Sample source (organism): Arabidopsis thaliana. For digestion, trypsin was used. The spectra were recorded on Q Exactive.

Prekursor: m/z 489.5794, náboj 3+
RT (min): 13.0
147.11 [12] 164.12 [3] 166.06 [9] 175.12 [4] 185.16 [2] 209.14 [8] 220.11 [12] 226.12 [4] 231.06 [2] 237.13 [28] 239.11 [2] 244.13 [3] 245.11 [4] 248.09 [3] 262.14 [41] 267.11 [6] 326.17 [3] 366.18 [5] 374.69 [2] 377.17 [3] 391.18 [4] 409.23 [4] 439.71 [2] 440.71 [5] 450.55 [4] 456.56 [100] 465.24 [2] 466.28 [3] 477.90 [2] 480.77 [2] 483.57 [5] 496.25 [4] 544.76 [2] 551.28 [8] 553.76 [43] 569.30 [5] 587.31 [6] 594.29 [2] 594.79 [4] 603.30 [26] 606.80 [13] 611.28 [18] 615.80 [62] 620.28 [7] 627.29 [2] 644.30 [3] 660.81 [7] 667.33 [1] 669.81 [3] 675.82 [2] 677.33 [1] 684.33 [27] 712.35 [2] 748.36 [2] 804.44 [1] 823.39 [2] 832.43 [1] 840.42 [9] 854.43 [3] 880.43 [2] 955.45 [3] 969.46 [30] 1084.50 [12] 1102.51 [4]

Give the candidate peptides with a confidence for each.
VHEQTREPLDDK - very high

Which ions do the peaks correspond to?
[(456.56, "y11+++"), (615.80, "y10++"), (262.14, "y2+"), (237.13, "b2+"), (684.33, "y11++"), (603.30, "b10++"), (606.80, "y10-H2O++"), (147.11, "y1+"), (551.28, "y9++"), (209.14, "a2+"), (660.81, "b11++"), (267.11, "int(HE)"), (587.31, "y5+"), (366.18, "b3+"), (440.71, "b7++"), (483.57, "precursor-H2O+++"), (594.79, "b10-NH3++"), (245.11, "y2-NH3+"), (377.17, "y3+"), (854.43, "y7-H2O+"), (326.17, "int(PLD)"), (244.13, "y2-H2O+"), (239.11, "int(HE-CO)"), (231.06, "int(DD)"), (880.43, "b7+"), (675.82, "y11-NH3++"), (594.29, "b10-H2O++")]